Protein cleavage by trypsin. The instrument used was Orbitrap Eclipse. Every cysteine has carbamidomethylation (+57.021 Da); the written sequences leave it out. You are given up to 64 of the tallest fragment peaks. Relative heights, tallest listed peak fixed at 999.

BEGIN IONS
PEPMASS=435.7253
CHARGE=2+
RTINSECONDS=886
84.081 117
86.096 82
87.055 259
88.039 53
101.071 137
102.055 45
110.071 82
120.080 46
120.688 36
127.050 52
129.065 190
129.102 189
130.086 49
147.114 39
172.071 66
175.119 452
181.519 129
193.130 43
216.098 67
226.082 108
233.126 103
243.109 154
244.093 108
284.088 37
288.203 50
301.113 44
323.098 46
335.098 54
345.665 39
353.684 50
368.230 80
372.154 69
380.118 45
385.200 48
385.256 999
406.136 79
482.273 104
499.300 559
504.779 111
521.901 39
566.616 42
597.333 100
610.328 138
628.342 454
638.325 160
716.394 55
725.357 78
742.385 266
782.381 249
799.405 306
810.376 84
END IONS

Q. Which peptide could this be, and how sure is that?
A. AGNENPLR
Confidence in the match: 0.99
Not ruled out: n/a

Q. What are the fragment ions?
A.
175.12: y1
288.20: y2
385.26: y3
499.30: y4
628.34: y5
742.39: y6
799.41: y7
129.07: b2
243.11: b3
372.15: b4
368.23: y3-NH3
482.27: y4-NH3
610.33: y5-H2O
725.36: y6-NH3
782.38: y7-NH3
226.08: b3-NH3
101.07: a2
172.07: int. GN
216.10: int. NE-CO
244.09: int. NE
301.11: int. GNE
86.10: immonium L/I
87.06: immonium N
102.06: immonium E